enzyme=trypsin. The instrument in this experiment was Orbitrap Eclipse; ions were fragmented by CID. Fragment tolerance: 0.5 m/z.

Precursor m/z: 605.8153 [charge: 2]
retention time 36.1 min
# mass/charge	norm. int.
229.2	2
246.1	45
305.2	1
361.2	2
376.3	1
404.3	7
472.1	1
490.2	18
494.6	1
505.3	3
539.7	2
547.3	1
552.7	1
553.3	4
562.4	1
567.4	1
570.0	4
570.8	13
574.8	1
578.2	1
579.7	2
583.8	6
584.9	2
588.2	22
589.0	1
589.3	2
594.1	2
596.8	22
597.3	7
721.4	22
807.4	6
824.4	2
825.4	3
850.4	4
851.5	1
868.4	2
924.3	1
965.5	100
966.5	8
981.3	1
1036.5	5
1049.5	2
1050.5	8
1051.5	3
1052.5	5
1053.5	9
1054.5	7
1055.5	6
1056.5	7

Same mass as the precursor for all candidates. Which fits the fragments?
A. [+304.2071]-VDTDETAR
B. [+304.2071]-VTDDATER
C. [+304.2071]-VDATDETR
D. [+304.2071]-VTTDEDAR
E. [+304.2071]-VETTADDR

Choose D, [+304.2071]-VTTDEDAR. Match counts for b and y ions: 5 for A, 4 for B, 3 for C, 10 for D and 3 for E.

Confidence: 0.99
Ions assigned: {"y2-NH3": 229.2, "y2": 246.1, "y3": 361.2, "a1": 376.3, "b1": 404.3, "y4": 490.2, "b2": 505.3, "y5-NH3": 588.2, "parent-H2O^2+": 596.8, "b4": 721.4, "y7": 807.4, "b5": 850.4, "b5 isotope": 851.5, "b6": 965.5, "b6 isotope": 966.5, "b7": 1036.5}